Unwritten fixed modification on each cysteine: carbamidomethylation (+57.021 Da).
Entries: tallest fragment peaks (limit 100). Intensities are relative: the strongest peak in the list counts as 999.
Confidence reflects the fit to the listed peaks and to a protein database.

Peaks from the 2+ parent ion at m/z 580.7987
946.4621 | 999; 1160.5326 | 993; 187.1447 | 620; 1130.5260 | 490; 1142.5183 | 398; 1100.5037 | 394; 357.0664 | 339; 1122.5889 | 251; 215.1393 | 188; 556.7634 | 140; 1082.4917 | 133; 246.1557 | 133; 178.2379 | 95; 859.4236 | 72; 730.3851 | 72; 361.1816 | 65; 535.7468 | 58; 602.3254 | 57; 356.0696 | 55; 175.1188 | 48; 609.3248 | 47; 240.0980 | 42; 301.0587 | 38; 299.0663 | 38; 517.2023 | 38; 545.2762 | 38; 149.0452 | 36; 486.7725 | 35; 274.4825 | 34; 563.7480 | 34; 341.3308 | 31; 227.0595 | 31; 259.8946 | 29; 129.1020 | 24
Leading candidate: TLSEQQLDAR
Match probability: 99%
Modifications: none | Calculated monoisotopic mass: 1159.5833 Da | Mass error: -0.4 ppm | Intensity explained: 37% | Protein match: Sorting nexin-27 isoform X3 (LOC113493767, A0A7E5VGY4) | Protein's organism: Trichoplusia ni | Observed mass: 1159.583 Da | Cleavage: one end was not made by the enzyme | Residues the ladder does not order: T1-L2, Q6-L7
Assigned peaks:
175.12  y1
187.14  a2
215.14  b2
246.16  y2
361.18  y3
602.33  y5
730.39  y6
859.42  y7
946.46  y8

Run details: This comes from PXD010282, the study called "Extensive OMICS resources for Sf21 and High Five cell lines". Species listed for the study: Spodoptera frugiperda and Trichoplusia ni. Recorded for this sample: strain: High Five; material: cells; extract: tryptic peptides, high pH reversed-phase prefractionated; method: MaxQuant Andromeda peak list, HCD FTMS. Protein digestion was performed with trypsin. Multiply charged fragments may be listed at their singly charged m/z, since the data were charge-deconvoluted.